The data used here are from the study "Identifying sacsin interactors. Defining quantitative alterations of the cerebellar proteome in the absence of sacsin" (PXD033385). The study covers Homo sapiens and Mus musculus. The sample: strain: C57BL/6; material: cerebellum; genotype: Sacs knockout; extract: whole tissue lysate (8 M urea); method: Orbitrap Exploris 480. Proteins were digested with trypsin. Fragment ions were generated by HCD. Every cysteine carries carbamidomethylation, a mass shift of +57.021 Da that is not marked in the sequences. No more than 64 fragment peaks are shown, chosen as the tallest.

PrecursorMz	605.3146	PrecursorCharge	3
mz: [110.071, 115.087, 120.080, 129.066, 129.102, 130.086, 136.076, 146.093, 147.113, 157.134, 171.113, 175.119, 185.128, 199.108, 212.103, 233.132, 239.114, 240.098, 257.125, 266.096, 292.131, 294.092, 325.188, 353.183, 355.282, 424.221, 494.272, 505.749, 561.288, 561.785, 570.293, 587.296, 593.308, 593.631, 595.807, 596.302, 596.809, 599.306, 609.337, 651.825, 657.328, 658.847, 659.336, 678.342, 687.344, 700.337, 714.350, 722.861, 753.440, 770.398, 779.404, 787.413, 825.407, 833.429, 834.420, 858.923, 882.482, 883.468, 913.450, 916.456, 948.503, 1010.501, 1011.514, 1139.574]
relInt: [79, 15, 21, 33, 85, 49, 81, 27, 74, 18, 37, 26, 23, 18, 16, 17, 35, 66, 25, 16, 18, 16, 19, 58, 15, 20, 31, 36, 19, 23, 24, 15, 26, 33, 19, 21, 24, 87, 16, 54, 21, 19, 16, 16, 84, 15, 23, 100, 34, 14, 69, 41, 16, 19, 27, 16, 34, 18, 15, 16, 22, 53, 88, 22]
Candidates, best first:
- QQLAAYQEEAERLHK, probability 0.90
Formula: C78H124N24O26
Mass error: +5.6 ppm
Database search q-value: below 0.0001
Assigned peaks:
110.07: imm(H)
129.10: y1-H2O
130.09: y1-NH3
136.08: imm(Y)
147.11: y1
157.13: int(LA-CO)
185.13: int(LA)
239.11: b2-H2O
240.10: b2-NH3
257.13: b2
292.13: int(YQ)
353.18: b3-NH3
424.22: b4-NH3
494.27: b5-H2O
561.29: y9-H2O++
561.79: y9-NH3++
570.29: y9++
599.31: precursor-H2O+++
651.83: y10++
657.33: b6-H2O
678.34: y11-H2O++
687.34: y11++
700.34: b12-H2O++
714.35: y12-NH3++
722.86: y12++
753.44: y6
770.40: y13-H2O++
779.40: y13++
825.41: b14-H2O++
834.42: b14++
882.48: y7
1011.51: y8
1139.57: y9